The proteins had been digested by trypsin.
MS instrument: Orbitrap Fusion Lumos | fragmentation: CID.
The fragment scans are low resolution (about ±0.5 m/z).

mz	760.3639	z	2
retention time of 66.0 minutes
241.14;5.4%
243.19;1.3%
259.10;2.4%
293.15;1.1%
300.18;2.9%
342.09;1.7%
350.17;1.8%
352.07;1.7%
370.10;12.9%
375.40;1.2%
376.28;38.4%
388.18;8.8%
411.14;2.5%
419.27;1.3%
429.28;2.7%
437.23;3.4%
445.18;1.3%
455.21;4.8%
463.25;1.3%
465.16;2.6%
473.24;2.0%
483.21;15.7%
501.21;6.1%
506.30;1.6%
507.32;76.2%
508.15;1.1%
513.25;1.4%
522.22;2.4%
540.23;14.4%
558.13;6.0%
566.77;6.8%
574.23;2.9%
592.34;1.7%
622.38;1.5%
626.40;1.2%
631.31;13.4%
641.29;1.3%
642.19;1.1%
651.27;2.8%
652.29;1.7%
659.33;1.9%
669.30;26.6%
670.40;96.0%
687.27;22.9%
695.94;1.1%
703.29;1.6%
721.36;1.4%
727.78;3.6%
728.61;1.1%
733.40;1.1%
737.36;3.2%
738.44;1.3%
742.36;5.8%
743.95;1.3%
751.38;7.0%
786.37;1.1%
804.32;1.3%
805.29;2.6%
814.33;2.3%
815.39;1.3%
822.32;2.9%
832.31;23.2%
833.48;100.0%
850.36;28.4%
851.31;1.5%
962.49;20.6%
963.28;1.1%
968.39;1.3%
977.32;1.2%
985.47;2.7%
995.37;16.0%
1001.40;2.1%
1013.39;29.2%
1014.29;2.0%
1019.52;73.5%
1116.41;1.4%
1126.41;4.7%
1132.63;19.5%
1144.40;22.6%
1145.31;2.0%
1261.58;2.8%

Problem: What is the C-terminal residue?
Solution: The residue is lysine (K).

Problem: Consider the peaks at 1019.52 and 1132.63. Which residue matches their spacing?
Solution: The interval measures 113.11 and matches leucine or isoleucine (L/I), residue mass 113.08.

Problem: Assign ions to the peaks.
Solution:
376.28	y1+
507.32	y2+
670.40	y3+
833.48	y4+
962.49	y5+
1019.52	y6+
1132.63	y7+
566.77	y7++
1261.58	y8+
631.31	y8++
259.10	b2+
388.18	b3+
501.21	b4+
687.27	b6+
850.36	b7+
1013.39	b8+
1144.40	b9+
241.14	b2-H2O+
370.10	b3-H2O+
483.21	b4-H2O+
540.23	b5-H2O+
669.30	b6-H2O+
832.31	b7-H2O+
995.37	b8-H2O+
1126.41	b9-H2O+
822.32	a7+
985.47	a8+
751.38	precursor-H2O++
508.15	y2+ iso1
851.31	b7+ iso1
1014.29	b8+ iso1
1145.31	b9+ iso1

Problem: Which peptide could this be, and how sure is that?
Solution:
1. EEELGEYYMK(tmt)	0.99

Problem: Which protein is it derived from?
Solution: Transcription elongation factor SPT5 (SUPT5H, O00267), residues 134 to 143.

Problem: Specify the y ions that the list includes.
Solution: y1, y2, y3, y4, y5, y6, y7 and y8.

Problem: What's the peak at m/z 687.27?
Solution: The identity of the m/z 687.27 peak is b6+: the first 6 residues (EEELGE), charge 1+.